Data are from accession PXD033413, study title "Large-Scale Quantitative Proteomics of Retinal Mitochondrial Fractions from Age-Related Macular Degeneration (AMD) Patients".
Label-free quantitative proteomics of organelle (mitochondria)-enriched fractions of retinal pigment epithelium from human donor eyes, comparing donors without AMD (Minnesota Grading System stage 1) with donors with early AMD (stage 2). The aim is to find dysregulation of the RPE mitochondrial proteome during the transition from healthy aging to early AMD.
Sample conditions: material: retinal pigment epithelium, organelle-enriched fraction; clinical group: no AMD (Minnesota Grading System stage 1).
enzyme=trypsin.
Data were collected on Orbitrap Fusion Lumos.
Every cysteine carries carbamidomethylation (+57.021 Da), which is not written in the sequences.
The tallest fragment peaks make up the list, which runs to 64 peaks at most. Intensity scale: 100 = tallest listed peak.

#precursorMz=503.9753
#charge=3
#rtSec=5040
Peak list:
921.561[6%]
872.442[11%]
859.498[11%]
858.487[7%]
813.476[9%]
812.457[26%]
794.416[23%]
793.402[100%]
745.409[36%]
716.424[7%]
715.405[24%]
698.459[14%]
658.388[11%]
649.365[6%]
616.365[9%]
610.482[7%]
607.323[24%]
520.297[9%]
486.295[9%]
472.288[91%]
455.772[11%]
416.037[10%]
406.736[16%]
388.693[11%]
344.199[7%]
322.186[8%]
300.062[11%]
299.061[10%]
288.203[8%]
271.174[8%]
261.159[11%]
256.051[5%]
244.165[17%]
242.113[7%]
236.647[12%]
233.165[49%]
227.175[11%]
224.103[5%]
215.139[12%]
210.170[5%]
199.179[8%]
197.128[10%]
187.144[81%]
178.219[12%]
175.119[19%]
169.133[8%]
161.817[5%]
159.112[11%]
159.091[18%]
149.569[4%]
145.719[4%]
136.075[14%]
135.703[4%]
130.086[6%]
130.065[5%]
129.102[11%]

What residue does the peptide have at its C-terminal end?
Residue: arginine (R).

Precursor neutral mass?
Evaluating 3 × (m/z − 1.00728) gives 1508.904 Da.

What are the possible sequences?
LLKPVFPGSVPSIR 99%

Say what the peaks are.
175.119 y(1), 288.203 y(2), 472.288 y(4), 236.647 y(4)++, 658.388 y(6), 715.405 y(7), 812.457 y(8), 406.736 y(8)++, 227.175 b(2), 698.459 b(6), 271.174 y(2)-NH3, 169.133 b(3)-H2O++, 921.561 b(9)-H2O, 199.179 a(2), 224.103 int PGS-H2O, 242.113 int PGS, 344.199 int PVF

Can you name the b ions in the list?
b2 and b6.

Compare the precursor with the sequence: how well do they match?
The expected m/z is 503.9766, making the error -2.5 ppm.